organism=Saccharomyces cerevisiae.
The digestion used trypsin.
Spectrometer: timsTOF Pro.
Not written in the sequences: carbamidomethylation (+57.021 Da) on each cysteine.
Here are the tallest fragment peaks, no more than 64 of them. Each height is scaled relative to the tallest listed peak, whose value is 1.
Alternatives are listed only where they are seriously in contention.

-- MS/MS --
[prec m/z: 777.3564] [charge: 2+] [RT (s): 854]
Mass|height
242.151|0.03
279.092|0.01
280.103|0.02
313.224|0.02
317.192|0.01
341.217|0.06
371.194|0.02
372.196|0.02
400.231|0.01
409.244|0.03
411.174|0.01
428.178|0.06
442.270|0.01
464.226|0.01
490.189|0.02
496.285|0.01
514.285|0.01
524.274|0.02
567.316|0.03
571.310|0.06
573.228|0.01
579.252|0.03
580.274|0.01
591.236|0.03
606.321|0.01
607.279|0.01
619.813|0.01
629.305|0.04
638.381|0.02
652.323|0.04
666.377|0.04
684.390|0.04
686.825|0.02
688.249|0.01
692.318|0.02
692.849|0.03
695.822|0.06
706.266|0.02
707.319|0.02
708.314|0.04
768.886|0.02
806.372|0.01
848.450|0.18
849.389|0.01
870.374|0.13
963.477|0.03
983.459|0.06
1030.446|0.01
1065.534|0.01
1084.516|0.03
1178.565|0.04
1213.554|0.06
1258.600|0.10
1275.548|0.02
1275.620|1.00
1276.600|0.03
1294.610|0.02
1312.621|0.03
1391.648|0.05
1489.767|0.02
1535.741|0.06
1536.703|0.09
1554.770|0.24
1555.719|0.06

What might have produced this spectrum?
YDPNTDPVQDYVK - high, 99%

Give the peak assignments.
409.24 y3
428.18 internal-DPNT
490.19 b4
524.27 y4
573.23 b5-H2O
591.24 b5
629.31 y11-H2O^2
652.32 y5
686.83 y12-H2O^2
688.25 b6-H2O
695.82 y12^2
706.27 b6
848.45 y7
963.48 y8
1030.45 b9
1178.57 y10
1258.60 y11-NH3
1275.62 y11

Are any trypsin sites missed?
No missed sites.

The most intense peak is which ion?
For m/z 1275.620, the assignment is y11: the last 11 residues (PNTDPVQDYVK), charge 1+.

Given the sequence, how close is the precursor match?
The computed m/z is 777.3596; the error is therefore -4.1 ppm.

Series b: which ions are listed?
b4, b5, b6 and b9.